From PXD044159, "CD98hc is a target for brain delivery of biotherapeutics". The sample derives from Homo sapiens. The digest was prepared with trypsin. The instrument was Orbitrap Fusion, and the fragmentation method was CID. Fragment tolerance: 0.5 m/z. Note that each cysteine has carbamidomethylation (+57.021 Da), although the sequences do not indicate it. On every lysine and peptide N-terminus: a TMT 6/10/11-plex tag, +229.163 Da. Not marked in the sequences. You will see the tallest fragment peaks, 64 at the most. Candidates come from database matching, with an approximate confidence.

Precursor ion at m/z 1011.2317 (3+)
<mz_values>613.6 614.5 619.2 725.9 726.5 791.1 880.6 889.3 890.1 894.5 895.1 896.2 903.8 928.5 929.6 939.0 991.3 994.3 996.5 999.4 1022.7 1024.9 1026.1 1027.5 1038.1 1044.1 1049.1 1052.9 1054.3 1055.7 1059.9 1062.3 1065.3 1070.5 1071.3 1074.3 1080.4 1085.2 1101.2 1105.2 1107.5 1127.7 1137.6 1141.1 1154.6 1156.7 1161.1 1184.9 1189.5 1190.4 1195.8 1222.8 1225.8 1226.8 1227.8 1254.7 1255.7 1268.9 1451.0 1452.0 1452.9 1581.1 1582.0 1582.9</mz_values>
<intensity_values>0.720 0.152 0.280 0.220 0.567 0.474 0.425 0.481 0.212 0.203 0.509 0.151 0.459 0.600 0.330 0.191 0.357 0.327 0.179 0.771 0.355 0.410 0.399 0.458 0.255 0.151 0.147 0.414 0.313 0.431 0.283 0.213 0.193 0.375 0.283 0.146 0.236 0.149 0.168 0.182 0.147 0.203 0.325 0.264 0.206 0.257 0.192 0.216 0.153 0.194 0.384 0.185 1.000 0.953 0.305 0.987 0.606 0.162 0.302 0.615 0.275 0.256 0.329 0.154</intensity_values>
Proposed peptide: unassigned